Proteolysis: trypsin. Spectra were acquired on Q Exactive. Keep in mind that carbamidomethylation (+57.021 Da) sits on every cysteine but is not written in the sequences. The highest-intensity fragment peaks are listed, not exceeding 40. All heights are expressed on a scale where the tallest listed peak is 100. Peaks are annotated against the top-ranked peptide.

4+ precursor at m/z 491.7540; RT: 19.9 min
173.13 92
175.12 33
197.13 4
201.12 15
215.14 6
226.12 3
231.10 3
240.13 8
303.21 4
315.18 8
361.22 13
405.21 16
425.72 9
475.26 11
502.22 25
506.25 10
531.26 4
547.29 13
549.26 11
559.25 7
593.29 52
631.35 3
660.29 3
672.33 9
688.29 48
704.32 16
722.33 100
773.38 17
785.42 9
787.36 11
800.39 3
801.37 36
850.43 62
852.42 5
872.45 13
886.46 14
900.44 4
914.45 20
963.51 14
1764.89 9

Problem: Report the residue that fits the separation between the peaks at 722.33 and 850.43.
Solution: The gap comes to 128.10. The residue that fits is lysine (K), residue mass 128.09.

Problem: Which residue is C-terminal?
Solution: Arginine, symbol R.

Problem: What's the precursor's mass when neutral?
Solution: It comes to 1962.987 Da, via (m/z − 1.00728) × 4.

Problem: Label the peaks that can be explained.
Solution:
- 175.12: y1
- 405.21: y3
- 506.25: y4
- 593.29: y5
- 722.33: y6
- 850.43: y7
- 425.72: y7²⁺
- 963.51: y8
- 201.12: b2
- 704.32: y6-H2O
- 173.13: a2
- 231.10: internal ET
- 502.22: internal ETRD

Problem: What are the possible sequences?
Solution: TVETRDGEIIKESTTER (firm, 99%)

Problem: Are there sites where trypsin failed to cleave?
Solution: 2 altogether: after R5 and K11.

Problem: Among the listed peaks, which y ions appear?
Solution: y1, y3, y4, y5, y6, y7 and y8.

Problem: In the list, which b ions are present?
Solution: b2.